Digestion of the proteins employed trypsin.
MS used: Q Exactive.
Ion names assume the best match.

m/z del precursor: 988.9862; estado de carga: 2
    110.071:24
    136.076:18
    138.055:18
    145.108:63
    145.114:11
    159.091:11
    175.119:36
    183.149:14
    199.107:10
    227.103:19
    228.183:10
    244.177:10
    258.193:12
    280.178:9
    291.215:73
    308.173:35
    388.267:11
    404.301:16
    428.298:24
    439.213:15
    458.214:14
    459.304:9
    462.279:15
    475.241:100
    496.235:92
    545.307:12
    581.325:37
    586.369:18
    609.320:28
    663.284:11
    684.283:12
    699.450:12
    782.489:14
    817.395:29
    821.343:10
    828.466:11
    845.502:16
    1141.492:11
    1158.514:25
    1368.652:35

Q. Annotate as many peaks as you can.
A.
ion	m/z
y(3)+	475.241
b(3)+	496.235
whole tag	145.108
a(4)+	581.325
y(1)+	175.119
b(1)+	308.173
y(11)+	1368.652
y(6)+	817.395
b(4)+	609.320
y(9)+	1158.514
H immonium	110.071
internal PE	227.103
Y immonium	136.076
b(2)+	439.213
y(3)-NH3+	458.214
internal PEDNLD	684.283
y(9)-NH3+	1141.492
internal PE-CO	199.107
a(1)+	280.178

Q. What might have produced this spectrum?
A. (+144.10)-YMGLPIPEDNLDHYR, confident

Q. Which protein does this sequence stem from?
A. Dipeptidyl peptidase 4 (Dpp4, P28843), residues 664 to 678.